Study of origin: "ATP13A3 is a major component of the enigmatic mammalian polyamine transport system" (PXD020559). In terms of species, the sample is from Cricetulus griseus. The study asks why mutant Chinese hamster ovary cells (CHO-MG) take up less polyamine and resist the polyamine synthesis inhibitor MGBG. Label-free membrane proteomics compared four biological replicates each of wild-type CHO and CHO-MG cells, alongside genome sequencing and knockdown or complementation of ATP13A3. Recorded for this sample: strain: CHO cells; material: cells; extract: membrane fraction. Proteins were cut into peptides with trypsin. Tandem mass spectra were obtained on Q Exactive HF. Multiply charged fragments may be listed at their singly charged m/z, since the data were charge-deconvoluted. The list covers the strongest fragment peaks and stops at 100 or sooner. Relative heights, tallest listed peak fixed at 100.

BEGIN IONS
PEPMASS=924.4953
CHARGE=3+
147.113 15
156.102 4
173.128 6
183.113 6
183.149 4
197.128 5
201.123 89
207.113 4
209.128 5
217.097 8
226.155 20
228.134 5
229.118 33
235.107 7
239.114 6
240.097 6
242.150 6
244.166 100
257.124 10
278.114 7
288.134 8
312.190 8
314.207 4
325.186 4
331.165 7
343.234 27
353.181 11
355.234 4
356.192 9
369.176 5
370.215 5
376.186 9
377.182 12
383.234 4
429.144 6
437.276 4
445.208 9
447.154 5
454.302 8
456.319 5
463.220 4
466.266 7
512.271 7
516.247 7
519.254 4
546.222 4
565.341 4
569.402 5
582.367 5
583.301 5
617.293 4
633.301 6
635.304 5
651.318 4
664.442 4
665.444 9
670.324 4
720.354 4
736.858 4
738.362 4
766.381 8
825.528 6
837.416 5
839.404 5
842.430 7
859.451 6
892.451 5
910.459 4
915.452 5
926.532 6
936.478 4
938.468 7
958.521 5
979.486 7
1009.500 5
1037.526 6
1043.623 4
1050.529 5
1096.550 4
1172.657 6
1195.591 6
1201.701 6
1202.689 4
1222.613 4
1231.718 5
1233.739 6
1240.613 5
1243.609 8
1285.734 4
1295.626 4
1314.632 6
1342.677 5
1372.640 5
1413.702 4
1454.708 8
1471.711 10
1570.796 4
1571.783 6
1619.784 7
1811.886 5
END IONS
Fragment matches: y1 +K (147.113); y2 +P (244.166); y3 +V (343.234); y4 +L (456.319); y5 +I (569.402); y7 +QQ (825.528); y10 +NYV (1201.701); b2 +DI (229.118); b3 +F (376.186); b4 +S (463.220); b6 +AT (635.304); b13 (1372.640); b14 +V (1471.711); b15 +V (1570.796); y2-H2O (226.155); b4-H2O (445.208); b5-H2O (516.247); b6-H2O (617.293); b17-H2O(2+) (915.452); a2 (201.123); int(VP) (197.128); int(FS-CO) (207.113); int(FS-H2O) (217.097); int(VQ) (228.134); int(FS) (235.107); int(QL) (242.150); int(QQ) (257.124); int(NY) (278.114); int(QIL) (355.234); int(VQQ) (356.192); int(VNY) (377.182); int(QILV) (454.302); int(YVQQ) (519.254)
Leading candidate: DIFSATASQLHSNVVNYVQQILVPK - 99%
PTMs: none | Molecular formula: C125H199N33O38 | Monoisotopic mass: 2770.4654 Da | Error: -0.5 ppm | Observed mass: 2770.464 Da | Order not shown by the fragments: D1-I2, A5-T6, A7-N13, N16-V18